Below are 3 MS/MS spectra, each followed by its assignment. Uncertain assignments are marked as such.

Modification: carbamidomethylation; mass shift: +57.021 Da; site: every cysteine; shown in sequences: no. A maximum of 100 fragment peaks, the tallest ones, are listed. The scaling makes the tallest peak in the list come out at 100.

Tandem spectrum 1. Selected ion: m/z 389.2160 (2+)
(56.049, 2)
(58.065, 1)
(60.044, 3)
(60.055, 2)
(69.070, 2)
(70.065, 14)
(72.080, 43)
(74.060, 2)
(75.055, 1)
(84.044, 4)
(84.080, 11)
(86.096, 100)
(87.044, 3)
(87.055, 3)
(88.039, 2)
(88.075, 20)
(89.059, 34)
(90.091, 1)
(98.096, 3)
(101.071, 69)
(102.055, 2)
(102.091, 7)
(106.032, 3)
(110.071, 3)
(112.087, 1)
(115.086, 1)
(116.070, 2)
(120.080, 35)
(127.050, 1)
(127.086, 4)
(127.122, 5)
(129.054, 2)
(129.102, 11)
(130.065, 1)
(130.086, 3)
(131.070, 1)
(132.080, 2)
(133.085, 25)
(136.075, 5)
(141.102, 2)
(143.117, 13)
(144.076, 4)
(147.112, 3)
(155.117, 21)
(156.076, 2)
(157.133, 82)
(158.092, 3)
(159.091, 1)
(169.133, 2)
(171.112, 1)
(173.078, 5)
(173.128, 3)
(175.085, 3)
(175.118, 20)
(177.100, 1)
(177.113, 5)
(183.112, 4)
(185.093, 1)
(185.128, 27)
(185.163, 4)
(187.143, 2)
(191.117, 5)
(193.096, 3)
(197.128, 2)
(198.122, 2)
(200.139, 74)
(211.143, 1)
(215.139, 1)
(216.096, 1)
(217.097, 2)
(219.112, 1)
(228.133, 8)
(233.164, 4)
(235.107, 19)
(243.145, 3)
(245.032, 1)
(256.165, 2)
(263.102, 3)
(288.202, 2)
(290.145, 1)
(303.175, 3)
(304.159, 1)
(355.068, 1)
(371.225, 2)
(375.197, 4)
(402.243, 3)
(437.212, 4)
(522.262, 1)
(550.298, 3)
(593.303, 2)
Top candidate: ALAFNNK
Match probability: 70%
Competing matches: none
Neutral mass: 776.417 Da
Peak assignments: 84.080 is K-NH3 immonium; 86.096 is L/I immonium; 87.055 is N immonium; 120.080 is F immonium; 129.102 is y1-H2O; 130.086 is y1-NH3; 147.112 is y1; 157.133 is a2; 185.128 is b2; 243.145 is y2-H2O; 256.165 is b3; 375.197 is y3; 522.262 is y4; 593.303 is y5

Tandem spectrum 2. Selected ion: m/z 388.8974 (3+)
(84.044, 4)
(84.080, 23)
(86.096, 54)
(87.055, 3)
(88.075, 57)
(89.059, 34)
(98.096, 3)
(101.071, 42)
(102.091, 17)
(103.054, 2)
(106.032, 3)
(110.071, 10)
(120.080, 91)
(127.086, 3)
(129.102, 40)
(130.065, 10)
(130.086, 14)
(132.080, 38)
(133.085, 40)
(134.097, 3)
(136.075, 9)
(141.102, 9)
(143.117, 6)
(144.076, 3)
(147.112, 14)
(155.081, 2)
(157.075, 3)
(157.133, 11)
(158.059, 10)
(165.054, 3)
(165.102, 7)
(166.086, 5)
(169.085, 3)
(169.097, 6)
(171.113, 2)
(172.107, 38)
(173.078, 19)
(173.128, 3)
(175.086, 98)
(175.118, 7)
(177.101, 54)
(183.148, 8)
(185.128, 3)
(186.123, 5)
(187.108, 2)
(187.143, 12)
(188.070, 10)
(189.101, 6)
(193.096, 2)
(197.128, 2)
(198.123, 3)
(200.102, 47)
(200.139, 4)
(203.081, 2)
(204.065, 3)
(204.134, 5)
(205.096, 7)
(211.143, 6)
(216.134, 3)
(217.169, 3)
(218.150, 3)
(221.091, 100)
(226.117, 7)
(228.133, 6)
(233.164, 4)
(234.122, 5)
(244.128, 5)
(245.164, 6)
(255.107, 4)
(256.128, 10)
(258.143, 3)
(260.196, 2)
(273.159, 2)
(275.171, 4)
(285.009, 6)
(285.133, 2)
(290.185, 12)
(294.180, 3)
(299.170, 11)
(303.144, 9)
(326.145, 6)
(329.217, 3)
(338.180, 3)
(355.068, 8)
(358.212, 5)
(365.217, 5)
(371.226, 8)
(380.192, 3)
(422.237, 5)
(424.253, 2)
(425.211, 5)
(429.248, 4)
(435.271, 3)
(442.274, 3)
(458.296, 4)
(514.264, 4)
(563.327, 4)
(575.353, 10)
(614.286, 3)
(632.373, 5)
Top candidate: not identified
Neutral mass: 1163.670 Da

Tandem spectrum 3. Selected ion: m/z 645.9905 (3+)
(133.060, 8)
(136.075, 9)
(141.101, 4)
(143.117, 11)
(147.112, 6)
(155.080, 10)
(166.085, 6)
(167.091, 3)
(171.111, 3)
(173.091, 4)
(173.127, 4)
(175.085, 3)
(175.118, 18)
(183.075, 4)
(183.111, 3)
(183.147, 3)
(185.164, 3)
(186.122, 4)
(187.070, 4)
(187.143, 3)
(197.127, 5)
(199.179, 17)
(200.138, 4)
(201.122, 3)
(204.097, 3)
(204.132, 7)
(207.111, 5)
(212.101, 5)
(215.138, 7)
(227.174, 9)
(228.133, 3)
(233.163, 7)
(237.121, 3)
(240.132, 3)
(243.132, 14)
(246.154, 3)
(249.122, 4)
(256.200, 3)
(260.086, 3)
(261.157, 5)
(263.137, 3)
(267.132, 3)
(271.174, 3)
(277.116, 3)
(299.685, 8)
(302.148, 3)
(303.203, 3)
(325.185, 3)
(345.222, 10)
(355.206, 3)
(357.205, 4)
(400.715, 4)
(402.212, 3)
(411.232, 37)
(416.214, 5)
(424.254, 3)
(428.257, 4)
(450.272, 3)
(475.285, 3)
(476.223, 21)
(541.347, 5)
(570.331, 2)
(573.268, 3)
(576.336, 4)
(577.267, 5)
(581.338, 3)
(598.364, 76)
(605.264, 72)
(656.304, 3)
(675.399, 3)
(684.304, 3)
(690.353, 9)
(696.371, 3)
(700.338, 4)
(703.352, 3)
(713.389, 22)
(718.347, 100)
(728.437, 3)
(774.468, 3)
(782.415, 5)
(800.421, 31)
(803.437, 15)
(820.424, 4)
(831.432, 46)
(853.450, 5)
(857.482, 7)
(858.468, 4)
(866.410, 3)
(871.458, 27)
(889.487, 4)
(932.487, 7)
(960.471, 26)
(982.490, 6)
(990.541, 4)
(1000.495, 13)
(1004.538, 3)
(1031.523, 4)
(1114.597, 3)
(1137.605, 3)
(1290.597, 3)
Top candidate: none found
Neutral mass: 1934.950 Da

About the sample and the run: Proteolysis was carried out with trypsin. Ions fragmented via HCD.